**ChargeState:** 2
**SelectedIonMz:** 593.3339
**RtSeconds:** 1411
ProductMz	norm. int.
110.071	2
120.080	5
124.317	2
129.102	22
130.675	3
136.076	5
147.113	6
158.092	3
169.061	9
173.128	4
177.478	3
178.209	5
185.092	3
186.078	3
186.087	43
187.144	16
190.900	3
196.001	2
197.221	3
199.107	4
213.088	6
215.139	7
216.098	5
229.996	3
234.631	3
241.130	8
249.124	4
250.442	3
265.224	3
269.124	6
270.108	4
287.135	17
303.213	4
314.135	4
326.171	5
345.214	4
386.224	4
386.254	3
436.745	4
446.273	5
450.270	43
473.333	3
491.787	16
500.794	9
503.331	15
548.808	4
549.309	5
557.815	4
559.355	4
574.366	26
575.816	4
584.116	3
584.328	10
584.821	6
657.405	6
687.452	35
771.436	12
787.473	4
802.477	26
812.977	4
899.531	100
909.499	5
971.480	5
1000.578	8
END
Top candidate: ANTPDLASIRK
Confidence: 99%
Lower-ranked matches: -
Modified residues: none; Elemental formula: C50H88N16O17; Intensity explained: 74%; Cleavages seen: 9 of 10; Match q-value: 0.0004; Measured neutral mass: 1184.653 Da; Peptide ends: one end was not made by the enzyme; Order taken from the database: S8-I9
Fragment assignments: y1-H2O (129.102) | y1 (147.113) | a2 (158.092) | b2-NH3 (169.061) | int. PD-CO (185.092) | b2 (186.087) | int. TP (199.107) | int. PD (213.088) | int. NT (216.098) | b3-H2O (269.124) | b3-NH3 (270.108) | b3 (287.135) | y2 (303.213) | int. TPD (314.135) | int. PDL (326.171) | y8++ (450.270) | y9-H2O++ (491.787) | y9++ (500.794) | y4 (503.331) | y10-H2O++ (548.808) | y10-H2O++ M+1 (549.309) | y10++ (557.815) | y5 (574.366) | prec-H2O++ (584.328) | prec-NH3++ (584.821) | y6 (687.452) | y7 (802.477) | y8 (899.531) | y9 (1000.578)

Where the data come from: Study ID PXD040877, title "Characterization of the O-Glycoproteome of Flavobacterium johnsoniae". Species: Flavobacterium johnsoniae UW101. Sample conditions: strain: UW101; extract: SDS-PAGE gel bands, trypsin digest. The digest was prepared with trypsin. Recorded on Orbitrap Fusion Lumos.